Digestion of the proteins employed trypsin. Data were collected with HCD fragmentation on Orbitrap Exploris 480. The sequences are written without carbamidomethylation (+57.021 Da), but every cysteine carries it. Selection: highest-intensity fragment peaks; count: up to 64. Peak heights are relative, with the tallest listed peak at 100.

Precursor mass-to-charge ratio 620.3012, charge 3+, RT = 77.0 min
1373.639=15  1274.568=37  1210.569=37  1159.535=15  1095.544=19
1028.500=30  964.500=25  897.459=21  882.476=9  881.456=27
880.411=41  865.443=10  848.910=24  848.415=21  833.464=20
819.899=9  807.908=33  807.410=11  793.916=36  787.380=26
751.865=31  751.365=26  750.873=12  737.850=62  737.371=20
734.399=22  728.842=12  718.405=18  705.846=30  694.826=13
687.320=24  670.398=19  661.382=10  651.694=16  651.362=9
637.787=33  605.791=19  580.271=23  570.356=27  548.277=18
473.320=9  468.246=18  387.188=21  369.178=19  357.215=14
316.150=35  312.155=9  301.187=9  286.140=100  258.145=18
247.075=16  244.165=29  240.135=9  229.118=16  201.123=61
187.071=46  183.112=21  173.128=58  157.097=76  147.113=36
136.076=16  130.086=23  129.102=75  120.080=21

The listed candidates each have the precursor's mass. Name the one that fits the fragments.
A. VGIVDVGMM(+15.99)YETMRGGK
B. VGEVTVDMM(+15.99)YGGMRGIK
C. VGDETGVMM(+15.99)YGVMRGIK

It's B: VGEVTVDMM(+15.99)YGGMRGIK. Number of matched b and y ions: 4 for A, 17 for B and 4 for C.

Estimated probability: 85%
Other possibilities: VGEVTVDMMYGGM(+15.99)RGIK - 10%
What each peak is, assuming the first:
129.10,a2
130.09,y1-NH3
136.08,immonium Y
147.11,y1
157.10,b2
173.13,internal VT-CO
183.11,internal VT-H2O
187.07,internal GE
201.12,internal VT
229.12,internal EV
247.08,internal DM
258.15,a3
286.14,b3
316.15,internal TVD
387.19,internal GEVT
468.25,b5-H2O
473.32,y4
548.28,y10-CH4SO++
580.27,y10++
605.79,y11-CH4SO++
637.79,y11++
661.38,y6
687.32,y12++
705.85,y13-CH4SO++
718.41,y7
728.84,y13-H2O++
737.85,y13++
787.38,y14++
848.42,y16-CH4SO++
848.91,y16-CH4SO++ M+1
880.41,y16++
881.46,y8
964.50,y9-CH4SO
1028.50,y9
1095.54,y10-CH4SO
1159.54,y10
1210.57,y11-CH4SO
1274.57,y11
1373.64,y12